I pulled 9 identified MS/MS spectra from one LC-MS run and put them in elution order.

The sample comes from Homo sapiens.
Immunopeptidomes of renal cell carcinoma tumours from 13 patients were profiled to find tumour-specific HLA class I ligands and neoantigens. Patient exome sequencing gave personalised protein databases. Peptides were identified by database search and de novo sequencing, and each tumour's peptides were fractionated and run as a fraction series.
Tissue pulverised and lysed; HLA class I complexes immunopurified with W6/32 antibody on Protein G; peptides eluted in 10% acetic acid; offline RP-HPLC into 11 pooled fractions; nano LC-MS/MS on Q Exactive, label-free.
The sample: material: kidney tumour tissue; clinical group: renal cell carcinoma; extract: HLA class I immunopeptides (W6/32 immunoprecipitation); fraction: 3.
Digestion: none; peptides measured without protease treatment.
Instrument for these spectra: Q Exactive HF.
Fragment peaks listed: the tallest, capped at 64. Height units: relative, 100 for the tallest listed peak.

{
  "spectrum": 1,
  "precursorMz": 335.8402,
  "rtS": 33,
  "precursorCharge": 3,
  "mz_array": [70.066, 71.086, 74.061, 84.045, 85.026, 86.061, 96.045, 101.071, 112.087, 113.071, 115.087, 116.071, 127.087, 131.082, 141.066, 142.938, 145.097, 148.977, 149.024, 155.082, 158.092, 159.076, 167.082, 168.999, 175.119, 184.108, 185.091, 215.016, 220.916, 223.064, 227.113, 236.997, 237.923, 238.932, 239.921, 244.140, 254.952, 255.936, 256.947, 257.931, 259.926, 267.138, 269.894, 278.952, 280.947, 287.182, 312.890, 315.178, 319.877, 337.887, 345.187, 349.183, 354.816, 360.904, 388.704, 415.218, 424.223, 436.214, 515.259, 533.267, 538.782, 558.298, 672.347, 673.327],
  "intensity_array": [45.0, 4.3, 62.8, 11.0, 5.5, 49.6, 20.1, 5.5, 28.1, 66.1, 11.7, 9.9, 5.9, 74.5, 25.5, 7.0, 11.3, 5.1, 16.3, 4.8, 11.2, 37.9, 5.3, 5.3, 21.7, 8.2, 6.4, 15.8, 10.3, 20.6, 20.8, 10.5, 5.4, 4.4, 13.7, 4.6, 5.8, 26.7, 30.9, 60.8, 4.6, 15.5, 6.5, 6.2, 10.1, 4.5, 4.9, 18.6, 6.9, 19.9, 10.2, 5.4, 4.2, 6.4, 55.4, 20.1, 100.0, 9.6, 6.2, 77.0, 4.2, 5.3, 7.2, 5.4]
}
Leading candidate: GTASRPSSSR, probability 99%
Mods: none; Chemical formula: C38H68N16O16; Matched intensity: 54%; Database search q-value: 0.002; Organism: Homo sapiens
Assigned peaks: 70.066: imm(P), 74.061: imm(T), 112.087: imm(R-NH3), 131.082: a2, 141.066: b2-H2O, 158.092: y1-NH3, 159.076: b2, 167.082: internal-PS-H2O, 175.119: y1, 185.091: internal-PS, 244.140: y2-H2O, 267.138: y5^2, 315.178: internal-ASR, 345.187: y6^2, 349.183: y3, 388.704: y7^2, 415.218: y8-H2O^2, 424.223: y8^2, 436.214: y4, 515.259: y5-H2O, 533.267: y5, 672.347: y6-NH3

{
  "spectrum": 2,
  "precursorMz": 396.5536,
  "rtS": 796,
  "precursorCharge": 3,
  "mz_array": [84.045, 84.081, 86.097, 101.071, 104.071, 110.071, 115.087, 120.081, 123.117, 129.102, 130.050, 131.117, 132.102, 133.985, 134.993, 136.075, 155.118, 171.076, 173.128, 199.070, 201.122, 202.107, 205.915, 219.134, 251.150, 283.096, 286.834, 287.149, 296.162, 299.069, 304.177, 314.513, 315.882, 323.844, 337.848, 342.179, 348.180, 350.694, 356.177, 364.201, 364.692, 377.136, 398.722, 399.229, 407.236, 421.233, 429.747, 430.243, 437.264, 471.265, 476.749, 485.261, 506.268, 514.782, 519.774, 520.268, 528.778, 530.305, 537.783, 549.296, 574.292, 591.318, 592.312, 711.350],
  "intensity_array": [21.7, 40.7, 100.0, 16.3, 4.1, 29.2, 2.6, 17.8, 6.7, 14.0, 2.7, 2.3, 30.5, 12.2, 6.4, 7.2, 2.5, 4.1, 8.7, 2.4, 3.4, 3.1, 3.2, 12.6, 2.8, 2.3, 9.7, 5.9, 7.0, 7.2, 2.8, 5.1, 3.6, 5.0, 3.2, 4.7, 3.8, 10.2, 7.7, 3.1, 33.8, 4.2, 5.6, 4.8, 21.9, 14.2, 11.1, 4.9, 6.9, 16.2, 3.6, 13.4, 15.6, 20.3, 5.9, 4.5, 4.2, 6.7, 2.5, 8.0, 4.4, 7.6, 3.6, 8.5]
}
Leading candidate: FRMRHLQSL, probability 99%
Mods: none; Chemical formula: C52H86N18O12S; Matched intensity: 53%; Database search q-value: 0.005; Organism: Homo sapiens
Assigned peaks: 84.045: imm(Q-NH3), 86.097: imm(L/I), 101.071: imm(Q), 110.071: imm(H), 120.081: imm(F), 132.102: y1, 201.122: y2-H2O, 219.134: y2, 251.150: internal-HL, 287.149: b2-NH3, 296.162: b4^2, 304.177: b2, 356.177: b5-NH3^2, 364.692: b5^2, 421.233: b6^2, 476.749: b7-NH3^2, 485.261: b7^2, 519.774: b8-H2O^2, 520.268: b8-NH3^2, 528.778: b8^2, 574.292: b4-NH3, 591.318: b4, 711.350: b5-NH3

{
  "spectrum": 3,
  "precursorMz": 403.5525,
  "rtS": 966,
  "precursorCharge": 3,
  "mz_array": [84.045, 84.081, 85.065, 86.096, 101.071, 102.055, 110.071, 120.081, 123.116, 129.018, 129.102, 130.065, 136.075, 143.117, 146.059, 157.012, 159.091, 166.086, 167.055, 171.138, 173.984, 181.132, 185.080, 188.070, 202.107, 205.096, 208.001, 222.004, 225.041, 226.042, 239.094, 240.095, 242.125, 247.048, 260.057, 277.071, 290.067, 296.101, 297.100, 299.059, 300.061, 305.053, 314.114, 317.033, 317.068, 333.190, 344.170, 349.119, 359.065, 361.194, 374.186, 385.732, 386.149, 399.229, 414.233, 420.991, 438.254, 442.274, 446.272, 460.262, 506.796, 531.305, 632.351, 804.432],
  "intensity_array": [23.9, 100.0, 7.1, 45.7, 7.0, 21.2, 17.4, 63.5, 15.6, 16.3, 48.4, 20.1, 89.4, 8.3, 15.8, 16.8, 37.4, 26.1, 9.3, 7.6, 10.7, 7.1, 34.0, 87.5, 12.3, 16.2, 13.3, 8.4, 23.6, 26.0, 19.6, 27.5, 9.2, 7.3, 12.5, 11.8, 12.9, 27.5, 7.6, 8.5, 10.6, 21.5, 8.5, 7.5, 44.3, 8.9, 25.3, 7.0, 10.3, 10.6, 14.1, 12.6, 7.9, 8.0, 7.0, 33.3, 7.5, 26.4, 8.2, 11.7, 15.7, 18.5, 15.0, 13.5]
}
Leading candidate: KSTPYTAVRW, probability 99%
Mods: none; Chemical formula: C56H85N15O15; Matched intensity: 25%; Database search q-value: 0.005; Organism: Homo sapiens
Assigned peaks: 84.081: imm(K-NH3), 136.075: imm(Y), 159.091: imm(W), 205.096: y1, 344.170: y2-NH3, 361.194: y2, 414.233: b4, 460.262: y3, 531.305: y4, 632.351: y5

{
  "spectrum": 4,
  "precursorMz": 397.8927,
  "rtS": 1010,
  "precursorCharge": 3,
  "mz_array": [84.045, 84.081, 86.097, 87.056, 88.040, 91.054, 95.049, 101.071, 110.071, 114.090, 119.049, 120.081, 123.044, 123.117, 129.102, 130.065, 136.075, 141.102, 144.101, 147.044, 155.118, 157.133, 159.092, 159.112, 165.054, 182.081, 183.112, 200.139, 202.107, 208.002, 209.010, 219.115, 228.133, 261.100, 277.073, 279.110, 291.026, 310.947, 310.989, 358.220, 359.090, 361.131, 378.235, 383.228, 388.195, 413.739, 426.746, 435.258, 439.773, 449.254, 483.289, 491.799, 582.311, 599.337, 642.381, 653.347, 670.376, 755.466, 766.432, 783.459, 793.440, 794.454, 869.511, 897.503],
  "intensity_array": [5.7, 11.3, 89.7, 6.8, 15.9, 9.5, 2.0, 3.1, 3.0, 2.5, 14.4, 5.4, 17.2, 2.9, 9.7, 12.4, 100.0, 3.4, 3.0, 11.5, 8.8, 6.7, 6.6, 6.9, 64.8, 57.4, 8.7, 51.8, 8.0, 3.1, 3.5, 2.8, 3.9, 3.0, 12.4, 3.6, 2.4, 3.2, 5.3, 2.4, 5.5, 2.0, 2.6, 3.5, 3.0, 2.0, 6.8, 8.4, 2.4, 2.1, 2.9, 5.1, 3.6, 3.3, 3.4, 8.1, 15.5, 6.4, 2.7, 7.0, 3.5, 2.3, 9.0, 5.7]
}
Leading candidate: NIKRWQAIY, probability 90%
Mods: none; Chemical formula: C56H86N16O13; Matched intensity: 50%; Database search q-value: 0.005; Organism: Homo sapiens
Assigned peaks: 84.045: imm(Q-NH3), 84.081: imm(K-NH3), 86.097: imm(L/I), 87.056: a1, 101.071: imm(Q), 136.075: imm(Y), 159.092: imm(W), 182.081: y1, 200.139: a2, 228.133: b2, 413.739: b6^2, 449.254: b7^2, 599.337: internal-KRWQ, 869.511: a7, 897.503: b7

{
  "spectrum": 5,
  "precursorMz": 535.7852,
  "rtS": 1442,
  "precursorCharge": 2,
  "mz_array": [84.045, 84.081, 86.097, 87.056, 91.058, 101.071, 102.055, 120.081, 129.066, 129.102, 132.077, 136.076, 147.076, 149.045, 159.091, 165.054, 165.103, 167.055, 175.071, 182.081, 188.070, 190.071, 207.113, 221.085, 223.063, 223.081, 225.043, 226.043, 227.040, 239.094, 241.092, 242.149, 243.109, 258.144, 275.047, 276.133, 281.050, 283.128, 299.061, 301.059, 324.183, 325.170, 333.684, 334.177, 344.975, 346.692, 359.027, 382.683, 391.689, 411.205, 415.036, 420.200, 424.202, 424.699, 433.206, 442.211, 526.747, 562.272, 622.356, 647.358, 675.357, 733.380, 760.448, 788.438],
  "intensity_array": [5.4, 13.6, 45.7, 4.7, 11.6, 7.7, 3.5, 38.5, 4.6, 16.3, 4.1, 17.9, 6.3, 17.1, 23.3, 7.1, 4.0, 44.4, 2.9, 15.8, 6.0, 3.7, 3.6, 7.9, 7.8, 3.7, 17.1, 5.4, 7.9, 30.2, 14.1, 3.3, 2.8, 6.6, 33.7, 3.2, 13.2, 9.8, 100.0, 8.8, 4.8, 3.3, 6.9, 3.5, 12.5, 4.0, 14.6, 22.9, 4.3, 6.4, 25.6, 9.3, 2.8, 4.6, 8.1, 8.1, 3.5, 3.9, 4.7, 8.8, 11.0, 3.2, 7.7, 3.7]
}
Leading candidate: GQRGYLLTY, probability 90%
Mods: none; Chemical formula: C49H75N13O14; Matched intensity: 18%; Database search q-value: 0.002; Organism: Homo sapiens
Assigned peaks: 84.045: imm(Q-NH3), 86.097: imm(L/I), 101.071: imm(Q), 136.076: imm(Y), 182.081: y1, 283.128: y2, 562.272: b5, 647.358: a6, 675.357: b6, 760.448: a7, 788.438: b7

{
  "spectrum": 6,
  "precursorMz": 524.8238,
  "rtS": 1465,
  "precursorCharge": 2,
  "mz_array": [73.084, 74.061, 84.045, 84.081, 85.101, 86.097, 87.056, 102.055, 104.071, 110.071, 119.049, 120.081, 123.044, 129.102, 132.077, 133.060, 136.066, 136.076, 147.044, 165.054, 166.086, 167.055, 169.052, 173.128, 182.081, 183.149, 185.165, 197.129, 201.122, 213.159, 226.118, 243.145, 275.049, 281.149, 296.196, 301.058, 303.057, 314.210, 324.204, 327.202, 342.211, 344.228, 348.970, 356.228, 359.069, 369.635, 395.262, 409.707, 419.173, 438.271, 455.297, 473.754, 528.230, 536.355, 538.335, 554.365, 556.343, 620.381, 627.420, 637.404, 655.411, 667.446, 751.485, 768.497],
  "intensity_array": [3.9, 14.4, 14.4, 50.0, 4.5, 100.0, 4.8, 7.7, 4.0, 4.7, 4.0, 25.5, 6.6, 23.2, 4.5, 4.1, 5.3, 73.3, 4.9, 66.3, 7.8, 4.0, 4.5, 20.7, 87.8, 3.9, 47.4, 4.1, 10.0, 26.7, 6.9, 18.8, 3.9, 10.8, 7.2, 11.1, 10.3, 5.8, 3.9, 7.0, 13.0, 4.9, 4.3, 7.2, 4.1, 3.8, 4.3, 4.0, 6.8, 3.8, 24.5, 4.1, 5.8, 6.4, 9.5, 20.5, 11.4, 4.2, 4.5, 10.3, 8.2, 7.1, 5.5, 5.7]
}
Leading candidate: VLNKVITVY, probability 99%
Mods: none; Chemical formula: C50H85N11O13; Matched intensity: 61%; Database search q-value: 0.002; Organism: Homo sapiens
Assigned peaks: 74.061: imm(T), 84.081: imm(K-NH3), 86.097: imm(L/I), 87.056: imm(N), 136.076: imm(Y), 173.128: internal-TV-CO, 182.081: y1, 185.165: a2, 201.122: internal-TV, 213.159: b2, 243.145: internal-NK, 281.149: y2, 327.202: b3, 342.211: internal-NKV, 356.228: internal-LNK, 438.271: b4-NH3, 455.297: b4, 536.355: b5-H2O, 554.365: b5, 667.446: b6, 768.497: b7

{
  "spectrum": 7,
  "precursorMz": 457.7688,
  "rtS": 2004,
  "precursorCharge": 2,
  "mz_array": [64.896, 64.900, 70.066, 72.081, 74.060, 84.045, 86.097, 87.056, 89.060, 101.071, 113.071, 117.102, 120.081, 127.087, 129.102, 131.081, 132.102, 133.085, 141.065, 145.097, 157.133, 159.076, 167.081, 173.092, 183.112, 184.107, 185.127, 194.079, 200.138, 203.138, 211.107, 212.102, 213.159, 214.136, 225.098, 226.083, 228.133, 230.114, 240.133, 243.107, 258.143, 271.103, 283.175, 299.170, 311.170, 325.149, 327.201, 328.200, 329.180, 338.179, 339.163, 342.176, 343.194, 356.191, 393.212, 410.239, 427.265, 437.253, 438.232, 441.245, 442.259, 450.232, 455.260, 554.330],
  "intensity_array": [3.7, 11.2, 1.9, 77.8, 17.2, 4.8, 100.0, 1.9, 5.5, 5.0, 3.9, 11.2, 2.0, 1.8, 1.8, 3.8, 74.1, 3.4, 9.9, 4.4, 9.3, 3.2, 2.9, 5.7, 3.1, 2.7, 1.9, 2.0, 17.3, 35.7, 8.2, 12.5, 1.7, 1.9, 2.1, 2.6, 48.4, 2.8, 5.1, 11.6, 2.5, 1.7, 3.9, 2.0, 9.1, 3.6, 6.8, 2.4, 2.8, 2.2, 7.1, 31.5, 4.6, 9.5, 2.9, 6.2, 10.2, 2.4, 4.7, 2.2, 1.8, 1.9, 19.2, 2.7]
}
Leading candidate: VQNIVGTAL, probability 99%
Mods: none; Chemical formula: C40H71N11O13; Matched intensity: 83%; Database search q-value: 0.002; Organism: Homo sapiens
Assigned peaks: 72.081: imm(V), 74.060: imm(T), 84.045: imm(Q-NH3), 86.097: imm(L/I), 87.056: imm(N), 101.071: imm(Q), 131.081: internal-GT-CO, 132.102: y1, 141.065: internal-GT-H2O, 145.097: internal-TA-CO, 159.076: internal-GT, 173.092: internal-TA, 185.127: y2-H2O, 200.138: a2, 203.138: y2, 211.107: b2-NH3, 212.102: internal-GTA-H2O, 213.159: internal-IV, 228.133: b2, 230.114: internal-GTA, 240.133: internal-VGT-H2O, 243.107: internal-QN, 258.143: internal-VGT, 325.149: b3-NH3, 327.201: internal-NIV, 329.180: internal-VGTA, 342.176: b3, 343.194: y4-H2O, 356.191: internal-QNI, 427.265: a4, 437.253: b4-H2O, 438.232: b4-NH3, 455.260: b4, 554.330: b5

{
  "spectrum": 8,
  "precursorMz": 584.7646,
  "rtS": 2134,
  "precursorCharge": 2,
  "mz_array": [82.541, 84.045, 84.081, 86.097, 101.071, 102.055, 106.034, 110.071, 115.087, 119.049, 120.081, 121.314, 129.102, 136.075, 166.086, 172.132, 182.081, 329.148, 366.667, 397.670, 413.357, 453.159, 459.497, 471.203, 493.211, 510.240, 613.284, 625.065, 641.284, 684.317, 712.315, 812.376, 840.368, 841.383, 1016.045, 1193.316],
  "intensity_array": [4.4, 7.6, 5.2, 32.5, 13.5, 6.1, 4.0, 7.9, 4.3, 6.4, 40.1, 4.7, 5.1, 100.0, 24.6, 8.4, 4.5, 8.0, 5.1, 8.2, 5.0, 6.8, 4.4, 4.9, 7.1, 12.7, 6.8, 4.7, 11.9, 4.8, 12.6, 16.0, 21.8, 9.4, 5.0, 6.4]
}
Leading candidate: [-17.0265]-QQRNMAQYF, probability 99%
Mods: cyclisation to pyroglutamate on the N-terminus; Chemical formula: C51H73N15O15S; Matched intensity: 65%; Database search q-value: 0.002; Organism: Homo sapiens
Assigned peaks: 84.045: a1, 101.071: imm(Q), 120.081: imm(F), 136.075: imm(Y), 166.086: y1, 329.148: y2, 493.211: b4-NH3, 510.240: b4, 613.284: a5, 641.284: b5, 684.317: a6, 712.315: b6, 812.376: a7, 840.368: b7

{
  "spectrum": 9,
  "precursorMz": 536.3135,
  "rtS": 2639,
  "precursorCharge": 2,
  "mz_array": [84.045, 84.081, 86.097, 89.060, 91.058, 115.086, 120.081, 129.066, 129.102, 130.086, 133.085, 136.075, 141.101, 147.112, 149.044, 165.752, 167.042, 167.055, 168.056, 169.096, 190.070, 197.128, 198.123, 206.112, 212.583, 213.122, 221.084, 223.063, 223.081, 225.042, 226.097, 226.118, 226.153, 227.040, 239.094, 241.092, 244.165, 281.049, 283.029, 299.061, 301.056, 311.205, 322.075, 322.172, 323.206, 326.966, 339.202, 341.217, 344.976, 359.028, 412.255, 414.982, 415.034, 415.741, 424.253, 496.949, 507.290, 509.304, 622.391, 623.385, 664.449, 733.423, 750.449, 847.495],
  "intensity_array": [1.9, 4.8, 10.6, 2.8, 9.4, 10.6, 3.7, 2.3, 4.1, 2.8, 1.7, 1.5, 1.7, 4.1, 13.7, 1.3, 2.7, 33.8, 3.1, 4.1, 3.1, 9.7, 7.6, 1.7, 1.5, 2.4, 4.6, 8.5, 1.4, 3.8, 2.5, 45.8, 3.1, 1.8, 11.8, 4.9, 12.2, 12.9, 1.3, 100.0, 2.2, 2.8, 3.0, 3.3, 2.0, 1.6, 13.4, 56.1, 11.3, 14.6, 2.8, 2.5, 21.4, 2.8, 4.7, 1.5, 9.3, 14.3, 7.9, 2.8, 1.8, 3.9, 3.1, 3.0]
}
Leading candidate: [-17.0265]-QIPQLPAPPK, probability 99%
Mods: cyclisation to pyroglutamate on the N-terminus; Chemical formula: C51H82N12O13; Matched intensity: 33%; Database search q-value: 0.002; Organism: Homo sapiens
Assigned peaks: 84.045: a1, 84.081: imm(K-NH3), 86.097: imm(L/I), 129.102: y1-H2O, 130.086: y1-NH3, 147.112: y1, 197.128: a2, 226.153: y2-H2O, 244.165: y2, 322.172: b3, 323.206: y3-H2O, 339.202: internal-IPQ, 341.217: y3, 412.255: y4, 415.741: y8-NH3^2, 424.253: y8^2, 507.290: internal-PQLPA, 509.304: y5, 622.391: y6, 733.423: y7-NH3, 750.449: y7, 847.495: y8